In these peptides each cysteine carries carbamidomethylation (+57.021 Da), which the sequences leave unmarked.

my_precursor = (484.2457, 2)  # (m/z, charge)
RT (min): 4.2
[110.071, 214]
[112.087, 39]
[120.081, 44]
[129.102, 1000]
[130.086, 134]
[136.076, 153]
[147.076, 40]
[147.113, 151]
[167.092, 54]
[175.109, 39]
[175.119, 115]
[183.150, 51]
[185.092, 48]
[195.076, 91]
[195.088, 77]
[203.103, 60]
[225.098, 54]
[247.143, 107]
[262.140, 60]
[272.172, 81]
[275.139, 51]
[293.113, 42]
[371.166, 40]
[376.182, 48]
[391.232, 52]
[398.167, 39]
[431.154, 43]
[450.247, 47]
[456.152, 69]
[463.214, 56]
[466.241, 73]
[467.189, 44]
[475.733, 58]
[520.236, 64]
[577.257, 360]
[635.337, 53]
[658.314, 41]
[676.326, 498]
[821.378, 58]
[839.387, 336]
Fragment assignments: [(147.11, "y1"), (262.14, "y2"), (376.18, "y3"), (463.21, "y4"), (520.24, "y5"), (577.26, "y6"), (676.33, "y7"), (839.39, "y8"), (391.23, "b3"), (821.38, "b8"), (129.10, "y1-H2O"), (130.09, "y1-NH3"), (658.31, "y7-H2O"), (275.14, "b2-NH3"), (475.73, "p-NH3^2+"), (136.08, "immonium Y")]
Suggested sequence: KYVGGSNDK
Conf.: confident
Elemental formula: C41H66N12O15
Theoretical neutral mass: 966.4771 Da
Bonds covered: 8 of 8
Precursor neutral mass: 966.477 Da
Cleavage: one end was not made by the enzyme
Order not shown by the fragments: none

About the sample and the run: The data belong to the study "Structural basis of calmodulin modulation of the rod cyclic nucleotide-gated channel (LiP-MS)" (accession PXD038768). The sample was sourced from Bos taurus. Experimental condition: material: rod outer segment membranes. Digestion of the proteins employed trypsin. Instrument used: Orbitrap Exploris 480. Fragmentation used: HCD.